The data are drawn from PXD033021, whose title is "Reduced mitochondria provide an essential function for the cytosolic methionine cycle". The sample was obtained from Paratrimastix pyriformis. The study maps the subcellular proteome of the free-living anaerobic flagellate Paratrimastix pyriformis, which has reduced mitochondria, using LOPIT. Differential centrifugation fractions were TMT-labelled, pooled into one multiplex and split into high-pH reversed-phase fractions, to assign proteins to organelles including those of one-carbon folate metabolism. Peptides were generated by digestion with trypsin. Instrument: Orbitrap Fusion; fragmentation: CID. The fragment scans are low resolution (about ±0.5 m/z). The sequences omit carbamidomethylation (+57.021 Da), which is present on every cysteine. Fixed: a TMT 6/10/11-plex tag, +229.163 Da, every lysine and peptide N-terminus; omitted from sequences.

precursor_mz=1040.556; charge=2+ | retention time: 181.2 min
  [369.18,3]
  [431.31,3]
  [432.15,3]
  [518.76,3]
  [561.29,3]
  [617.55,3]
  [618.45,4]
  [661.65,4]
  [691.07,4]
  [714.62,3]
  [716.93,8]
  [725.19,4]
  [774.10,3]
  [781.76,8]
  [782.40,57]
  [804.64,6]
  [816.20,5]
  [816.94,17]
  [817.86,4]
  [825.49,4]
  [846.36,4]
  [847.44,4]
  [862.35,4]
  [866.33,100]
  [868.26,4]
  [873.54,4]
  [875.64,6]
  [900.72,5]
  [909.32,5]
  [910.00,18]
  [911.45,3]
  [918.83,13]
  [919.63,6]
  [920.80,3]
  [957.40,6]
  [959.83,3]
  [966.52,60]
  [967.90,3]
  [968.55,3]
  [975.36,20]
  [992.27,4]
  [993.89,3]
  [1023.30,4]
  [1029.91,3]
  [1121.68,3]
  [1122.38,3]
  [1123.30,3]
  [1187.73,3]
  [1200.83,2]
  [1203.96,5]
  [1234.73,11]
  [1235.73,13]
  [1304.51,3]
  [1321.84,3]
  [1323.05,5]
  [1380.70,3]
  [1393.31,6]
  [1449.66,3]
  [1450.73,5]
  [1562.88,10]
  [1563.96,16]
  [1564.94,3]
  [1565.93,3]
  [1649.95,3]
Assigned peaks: 431.31 = y4, 804.64 = b5, 959.83 = y9, 1121.68 = b8, 1234.73 = b9, 1321.84 = b10, 1449.66 = b11, 1562.88 = b12, 1649.95 = b13
Assignment: FLAENDSDLSQISVSLL, very likely
Elemental formula: C89[13C]4H151N20[15N]O32; Protein match: Nodal modulator 3 (PAPYR_3891, A0ABQ8UQM5); Position in protein: 44-60; Residues whose order the peaks leave open: F1-N5, D6-D8, V14-L17